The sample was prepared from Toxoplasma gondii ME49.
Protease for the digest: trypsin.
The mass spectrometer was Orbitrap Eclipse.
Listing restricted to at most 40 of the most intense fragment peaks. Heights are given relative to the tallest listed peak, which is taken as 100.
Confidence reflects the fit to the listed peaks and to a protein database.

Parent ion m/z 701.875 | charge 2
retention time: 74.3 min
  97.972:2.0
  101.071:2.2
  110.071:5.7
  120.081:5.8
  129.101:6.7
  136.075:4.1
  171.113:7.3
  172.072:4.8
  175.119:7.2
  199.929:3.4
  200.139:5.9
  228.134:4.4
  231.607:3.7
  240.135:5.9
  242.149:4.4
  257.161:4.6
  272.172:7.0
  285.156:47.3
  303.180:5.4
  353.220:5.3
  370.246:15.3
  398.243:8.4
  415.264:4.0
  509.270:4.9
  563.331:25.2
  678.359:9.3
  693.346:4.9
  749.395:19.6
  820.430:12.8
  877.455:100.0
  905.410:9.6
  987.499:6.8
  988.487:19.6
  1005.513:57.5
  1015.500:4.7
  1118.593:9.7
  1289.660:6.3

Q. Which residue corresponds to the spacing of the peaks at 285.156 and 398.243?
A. A difference of 113.087 is observed; it matches leucine or isoleucine (L/I), residue mass 113.084.

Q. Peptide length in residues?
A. The peptide has 13 residues.

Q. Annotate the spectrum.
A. y1 +R 175.119, y2 +Q 303.180, y4 +FL 563.331, y5 +D 678.359, y6 +A 749.395, y7 +A 820.430, y8 +G 877.455, y9 +Q 1005.513, y10 +L 1118.593, y12 +GN 1289.660, b2 +LG 171.113, b3 +N 285.156, b4 +L 398.243, b10 987.499, y9-NH3 988.487, b5-NH3 509.270, a3 257.161, a4 370.246, internal GN 172.072, internal NL-CO 200.139, internal NL 228.134, internal LQ 242.149, immonium Q 101.071, immonium F 120.081

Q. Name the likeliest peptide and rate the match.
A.
1) LGNLQGAADFLQR, probability 99%

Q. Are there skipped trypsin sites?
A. No.

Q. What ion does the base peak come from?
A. mz=877.455; ion=y8; description=the last 8 residues (GAADFLQR), charge 1+